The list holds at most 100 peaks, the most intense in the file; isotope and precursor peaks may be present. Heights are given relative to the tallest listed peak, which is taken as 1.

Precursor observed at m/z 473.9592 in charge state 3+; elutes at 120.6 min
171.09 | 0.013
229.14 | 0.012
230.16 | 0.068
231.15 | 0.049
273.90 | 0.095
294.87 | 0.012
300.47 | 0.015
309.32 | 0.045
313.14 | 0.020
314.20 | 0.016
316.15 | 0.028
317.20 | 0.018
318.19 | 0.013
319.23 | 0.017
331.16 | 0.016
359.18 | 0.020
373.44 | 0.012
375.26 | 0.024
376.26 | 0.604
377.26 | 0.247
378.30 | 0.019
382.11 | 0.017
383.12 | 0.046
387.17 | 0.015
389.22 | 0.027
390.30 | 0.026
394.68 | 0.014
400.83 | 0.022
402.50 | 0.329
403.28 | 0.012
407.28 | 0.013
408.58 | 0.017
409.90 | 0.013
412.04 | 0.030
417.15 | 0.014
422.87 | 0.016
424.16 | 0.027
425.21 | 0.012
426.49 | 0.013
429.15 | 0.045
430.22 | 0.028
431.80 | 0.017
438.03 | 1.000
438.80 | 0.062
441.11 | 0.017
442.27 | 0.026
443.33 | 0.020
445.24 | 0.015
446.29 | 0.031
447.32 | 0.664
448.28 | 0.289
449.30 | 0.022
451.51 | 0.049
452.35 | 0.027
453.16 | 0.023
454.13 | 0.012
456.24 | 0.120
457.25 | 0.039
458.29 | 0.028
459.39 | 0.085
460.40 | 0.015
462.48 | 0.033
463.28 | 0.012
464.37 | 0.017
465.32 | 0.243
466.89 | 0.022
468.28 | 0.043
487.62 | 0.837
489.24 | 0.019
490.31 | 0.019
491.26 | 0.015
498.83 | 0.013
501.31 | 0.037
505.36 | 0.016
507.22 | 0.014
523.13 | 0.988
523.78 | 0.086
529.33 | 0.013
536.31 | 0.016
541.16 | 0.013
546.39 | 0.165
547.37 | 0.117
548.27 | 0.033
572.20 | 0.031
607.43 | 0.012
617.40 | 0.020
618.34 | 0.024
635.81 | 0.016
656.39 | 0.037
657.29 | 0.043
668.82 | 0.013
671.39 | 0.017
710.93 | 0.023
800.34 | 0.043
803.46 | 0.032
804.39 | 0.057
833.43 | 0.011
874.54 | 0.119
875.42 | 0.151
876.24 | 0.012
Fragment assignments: 376.26 -> y(1) +K(+229.16); 447.32 -> y(2) +A; 546.39 -> y(3) +V; 273.90 -> y(3)^2+; 617.40 -> y(4) +A; 309.32 -> y(4)^2+; 456.24 -> b(2) +(+229.16)-EP; 656.39 -> b(4) +SL; 803.46 -> b(5) +F; 402.50 -> b(5)^2+; 874.54 -> b(6) +A; 438.03 -> b(6)^2+; 487.62 -> b(7)^2+ +V; 523.13 -> b(8)^2+ +A; 457.25 -> b(2) iso1
Peptide call: (+229.16)-EPSLFAVAK(+229.16) - 0.95
Molecular formula: C61[13C]8H112N12[15N]2O17
Monoisotopic mass: 1418.8539 Da
Precursor mass error: +1.3 ppm
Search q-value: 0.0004
Protein: Protein MON2 homolog (MON2, Q7Z3U7)
Taxon: Homo sapiens
Observed mass: 1418.856 Da
Stretches of unproven order: E1-P2, S3-L4

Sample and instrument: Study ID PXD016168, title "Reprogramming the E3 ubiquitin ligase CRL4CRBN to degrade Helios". The sample comes from Homo sapiens. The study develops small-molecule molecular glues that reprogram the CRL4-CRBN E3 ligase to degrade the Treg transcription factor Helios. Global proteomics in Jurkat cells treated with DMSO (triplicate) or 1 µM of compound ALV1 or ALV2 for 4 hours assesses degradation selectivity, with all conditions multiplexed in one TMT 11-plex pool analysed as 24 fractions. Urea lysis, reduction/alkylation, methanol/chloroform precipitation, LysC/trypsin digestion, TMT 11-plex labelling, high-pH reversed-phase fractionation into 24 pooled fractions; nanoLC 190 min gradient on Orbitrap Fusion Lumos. Experimental condition: run type: fraction series; strain: Jurkat; material: cells; health: T-cell acute lymphoblastic leukemia cell line; time: 4 hours; tmt channels: vehicle (DMSO) x3, ALV1 1 µM, ALV2 1 µM; fraction: 2. Protease: trypsin. How were the spectra acquired? On Orbitrap Fusion Lumos, using CID. Fragment tolerance: 0.5 m/z.